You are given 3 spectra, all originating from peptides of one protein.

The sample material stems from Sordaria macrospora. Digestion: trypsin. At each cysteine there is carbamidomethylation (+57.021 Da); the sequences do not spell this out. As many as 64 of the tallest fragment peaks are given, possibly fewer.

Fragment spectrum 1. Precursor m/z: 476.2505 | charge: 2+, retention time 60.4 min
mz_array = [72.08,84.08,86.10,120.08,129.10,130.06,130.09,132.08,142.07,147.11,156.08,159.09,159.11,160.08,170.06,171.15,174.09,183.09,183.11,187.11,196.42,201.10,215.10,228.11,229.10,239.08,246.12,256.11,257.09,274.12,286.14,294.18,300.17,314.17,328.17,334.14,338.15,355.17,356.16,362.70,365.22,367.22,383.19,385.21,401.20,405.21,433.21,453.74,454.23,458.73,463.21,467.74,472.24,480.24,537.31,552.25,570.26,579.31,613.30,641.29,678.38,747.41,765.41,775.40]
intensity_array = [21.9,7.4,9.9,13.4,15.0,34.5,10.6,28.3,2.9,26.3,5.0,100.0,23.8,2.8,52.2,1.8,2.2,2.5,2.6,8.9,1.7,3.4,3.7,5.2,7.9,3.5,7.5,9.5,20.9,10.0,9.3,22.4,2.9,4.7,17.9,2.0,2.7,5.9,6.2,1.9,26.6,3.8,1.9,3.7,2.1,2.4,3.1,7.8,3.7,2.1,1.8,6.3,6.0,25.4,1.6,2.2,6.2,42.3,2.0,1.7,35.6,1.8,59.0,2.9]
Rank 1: WSVVDAFK, probability 99%
Labelled peaks: 72.08 = imm V, 84.08 = imm K-NH3, 120.08 = imm F, 129.10 = y1-H2O, 130.09 = y1-NH3, 147.11 = y1, 159.09 = imm W, 159.11 = int(SV-CO), 187.11 = int(SV), 215.10 = int(VD), 246.12 = a2, 256.11 = b2-H2O, 274.12 = b2, 286.14 = int(VDA), 294.18 = y2, 314.17 = int(VVD), 334.14 = int(DAF), 355.17 = b3-H2O, 365.22 = y3, 385.21 = int(VVDA), 401.20 = int(SVVD), 433.21 = int(VDAF), 463.21 = y4-NH3, 467.74 = p-NH3^2+, 480.24 = y4, 579.31 = y5, 678.38 = y6, 747.41 = y7-H2O, 765.41 = y7

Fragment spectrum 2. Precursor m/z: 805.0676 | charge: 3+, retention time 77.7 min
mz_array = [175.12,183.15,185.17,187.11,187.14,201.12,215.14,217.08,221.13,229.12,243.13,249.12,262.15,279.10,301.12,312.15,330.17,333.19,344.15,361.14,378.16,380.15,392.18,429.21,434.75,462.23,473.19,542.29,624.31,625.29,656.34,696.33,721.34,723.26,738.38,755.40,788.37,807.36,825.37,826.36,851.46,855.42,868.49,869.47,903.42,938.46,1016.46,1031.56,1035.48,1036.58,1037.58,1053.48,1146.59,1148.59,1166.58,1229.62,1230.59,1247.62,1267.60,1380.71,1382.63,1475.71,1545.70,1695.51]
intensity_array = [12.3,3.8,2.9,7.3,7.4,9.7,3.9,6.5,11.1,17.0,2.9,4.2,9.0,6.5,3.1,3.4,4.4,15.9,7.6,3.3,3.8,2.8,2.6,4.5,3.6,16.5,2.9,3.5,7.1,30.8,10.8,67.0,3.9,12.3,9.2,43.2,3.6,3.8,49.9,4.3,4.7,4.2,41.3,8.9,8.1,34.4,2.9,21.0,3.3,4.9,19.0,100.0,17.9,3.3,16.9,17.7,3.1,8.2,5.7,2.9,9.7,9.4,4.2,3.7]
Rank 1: KANDLNVLYDTIDLEAYEASR, probability 99%
Labelled peaks: 175.12 = y1, 187.14 = int(TI-CO), 201.12 = int(DL-CO), 215.14 = int(TI), 217.08 = int(DT), 229.12 = int(DL), 243.13 = int(LE), 262.15 = y2, 279.10 = int(YD), 301.12 = int(AND), 312.15 = int(DTI-H2O), 330.17 = int(DTI), 333.19 = y3, 380.15 = int(YDT), 392.18 = int(LYD), 429.21 = b4, 434.75 = b8^2+, 462.23 = y4, 542.29 = b5, 624.31 = b11^2+, 625.29 = y5, 656.34 = b6, 696.33 = y6, 738.38 = b13^2+, 755.40 = b7, 807.36 = y7-H2O, 825.37 = y7, 851.46 = b8-NH3, 868.49 = b8, 938.46 = y8, 1031.56 = b9, 1035.48 = y9-H2O, 1053.48 = y9, 1146.59 = b10, 1166.58 = y10, 1229.62 = b11-H2O, 1230.59 = b11-NH3, 1247.62 = b11, 1267.60 = y11, 1382.63 = y12, 1475.71 = b13, 1545.70 = y13

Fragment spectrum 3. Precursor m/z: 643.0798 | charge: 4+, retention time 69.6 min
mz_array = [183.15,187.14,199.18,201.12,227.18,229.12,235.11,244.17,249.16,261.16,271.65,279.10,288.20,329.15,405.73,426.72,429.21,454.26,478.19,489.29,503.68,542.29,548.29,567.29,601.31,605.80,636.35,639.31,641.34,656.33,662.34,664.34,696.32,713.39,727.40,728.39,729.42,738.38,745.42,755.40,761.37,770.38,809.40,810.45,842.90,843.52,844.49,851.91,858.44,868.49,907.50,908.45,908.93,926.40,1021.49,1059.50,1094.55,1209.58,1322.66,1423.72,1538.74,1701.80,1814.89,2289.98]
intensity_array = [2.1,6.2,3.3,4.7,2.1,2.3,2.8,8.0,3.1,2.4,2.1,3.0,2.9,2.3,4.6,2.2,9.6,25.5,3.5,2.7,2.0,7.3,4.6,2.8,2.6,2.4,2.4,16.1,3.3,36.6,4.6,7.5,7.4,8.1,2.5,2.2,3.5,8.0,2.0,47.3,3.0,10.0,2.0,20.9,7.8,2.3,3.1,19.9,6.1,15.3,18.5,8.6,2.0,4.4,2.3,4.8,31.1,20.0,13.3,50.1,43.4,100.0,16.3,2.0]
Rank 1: KANDLNVLYDTIDLEAYEASRR, probability 99%
Labelled peaks: 201.12 = int(DL-CO), 229.12 = int(DL), 235.11 = int(AY), 271.65 = b5^2+, 279.10 = int(YD), 426.72 = y7^2+, 429.21 = b4, 489.29 = y4, 542.29 = b5, 601.31 = y5-NH3, 639.31 = b6-NH3, 656.33 = b6, 738.38 = b13^2+, 755.40 = b7, 761.37 = y13-NH3^2+, 842.90 = y14-NH3^2+, 868.49 = b8, 1094.55 = y9, 1209.58 = y10, 1322.66 = y11, 1423.72 = y12, 1538.74 = y13, 1701.80 = y14, 1814.89 = y15

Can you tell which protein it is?
CRAL-TRIO domain-containing protein (SMACR_03012, A0A8S8ZM19).

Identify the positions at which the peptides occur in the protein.
WSVVDAFK (69-76), KANDLNVLYDTIDLEAYEASR (86-106), KANDLNVLYDTIDLEAYEASRR (86-107).

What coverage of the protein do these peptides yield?
30/405 residues (7%).